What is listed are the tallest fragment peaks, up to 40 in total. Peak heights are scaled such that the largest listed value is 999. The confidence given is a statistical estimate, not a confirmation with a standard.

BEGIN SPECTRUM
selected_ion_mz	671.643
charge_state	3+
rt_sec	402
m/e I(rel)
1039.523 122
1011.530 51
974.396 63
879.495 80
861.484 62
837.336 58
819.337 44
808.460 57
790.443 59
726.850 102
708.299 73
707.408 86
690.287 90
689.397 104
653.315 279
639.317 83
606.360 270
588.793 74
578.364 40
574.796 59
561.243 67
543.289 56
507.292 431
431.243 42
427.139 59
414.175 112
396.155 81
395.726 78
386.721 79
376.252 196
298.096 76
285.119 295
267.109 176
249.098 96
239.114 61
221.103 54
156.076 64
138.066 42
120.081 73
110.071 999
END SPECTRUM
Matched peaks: 110.07 -> imm. H; 120.08 -> imm. F; 267.11 -> y2-H2O+; 285.12 -> y2+; 298.10 -> int C[+57.0215]H; 376.25 -> b1+; 396.16 -> y3-H2O+; 414.18 -> int HEF; 427.14 -> int C[+57.0215]HE; 507.29 -> b2+; 561.24 -> int HEFF; 578.36 -> a3+; 588.79 -> b8++; 606.36 -> b3+; 653.32 -> b9++; 689.40 -> b4-H2O+; 690.29 -> y5-H2O+; 707.41 -> b4+; 708.30 -> y5+; 726.85 -> b10++; 790.44 -> b5-H2O+; 808.46 -> b5+; 819.34 -> y13++; 837.34 -> y6+; 861.48 -> b6-H2O+; 879.50 -> b6+; 974.40 -> y7+; 1011.53 -> a7+; 1039.52 -> b7+
Candidates, best first:
- [+304.2071]-AMVTTAC[+57.0215]HEFFEHE (near certain)
Mods: a TMTpro tag on the N-terminus and carbamidomethylation on C7
Intensity explained: 86%
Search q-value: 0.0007
Protein's organism: Homo sapiens
Measured neutral mass: 2011.907 Da
Specificity: one end was not made by the enzyme
Residues whose order the peaks leave open: F11-E12, H13-E14

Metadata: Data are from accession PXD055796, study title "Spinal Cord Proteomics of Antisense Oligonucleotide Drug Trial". Taxonomy: Homo sapiens. The sample: run type: fraction series; material: spinal cord tissue; extract: high-pH reversed-phase peptide fraction; fraction: 60. Peptides were generated by digestion with trypsin. Instrument: Orbitrap Astral, HCD.